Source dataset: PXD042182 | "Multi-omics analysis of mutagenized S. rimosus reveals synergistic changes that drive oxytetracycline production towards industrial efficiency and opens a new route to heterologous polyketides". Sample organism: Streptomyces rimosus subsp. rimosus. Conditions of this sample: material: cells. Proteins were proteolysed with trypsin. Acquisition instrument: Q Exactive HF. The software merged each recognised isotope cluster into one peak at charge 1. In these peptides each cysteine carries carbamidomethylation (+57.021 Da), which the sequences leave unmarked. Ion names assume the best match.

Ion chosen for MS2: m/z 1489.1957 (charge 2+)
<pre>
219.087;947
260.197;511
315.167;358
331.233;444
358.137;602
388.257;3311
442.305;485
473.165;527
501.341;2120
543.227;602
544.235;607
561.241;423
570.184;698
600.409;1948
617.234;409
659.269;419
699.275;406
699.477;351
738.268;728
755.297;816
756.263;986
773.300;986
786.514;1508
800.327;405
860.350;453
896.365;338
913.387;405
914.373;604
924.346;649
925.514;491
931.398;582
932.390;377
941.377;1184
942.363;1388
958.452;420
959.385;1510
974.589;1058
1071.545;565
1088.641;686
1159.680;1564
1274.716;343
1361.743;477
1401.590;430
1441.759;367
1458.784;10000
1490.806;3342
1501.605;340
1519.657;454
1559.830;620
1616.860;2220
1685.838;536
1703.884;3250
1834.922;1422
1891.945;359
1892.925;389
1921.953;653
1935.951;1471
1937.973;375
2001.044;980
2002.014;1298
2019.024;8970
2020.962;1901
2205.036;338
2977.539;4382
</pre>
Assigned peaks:
260.197: y2+ +LK
331.233: y3+ +A
388.257: y4+ +G
501.341: y5+ +I
600.409: y6+ +V
699.477: y7+ +V
786.514: y8+ +S
974.589: y10+ +ST
1088.641: y11+ +N
1159.680: y12+ +A
1274.716: y13+ +D
1361.743: y14+ +S
1458.784: y15+ +P
1559.830: y16+ +T
1616.860: y17+ +G
1703.884: y18+ +S
1834.922: y19+ +M
1921.953: y20+ +S
2019.024: y21+ +P
315.167: b3+ +SVQ
544.235: b5+ +ND
659.269: b6+ +D
773.300: b8+ +GG
959.385: b9+ +W
1441.759: y15-NH3+
2002.014: y21-NH3+
755.297: b8-H2O+
941.377: b9-H2O+
942.363: b9-NH3+
1501.605: b15-H2O+
931.398: a9+
358.137: internal-QND
473.165: internal-QNDD
Candidate: SVQNDDGGWPSMSGTPSDANSTSVVIGALK
Match probability: 0.99
Not ruled out: none close
PTMs: none
Mass error: -0.1 ppm
Intensity explained: 67%
Bond coverage: 23 of 29
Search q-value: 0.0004
From protein: Prenyltransferase and squalene oxidase repeat protein (SRIMR7_28680, A0ABY3ZCE7)
Precursor neutral mass: 2976.377 Da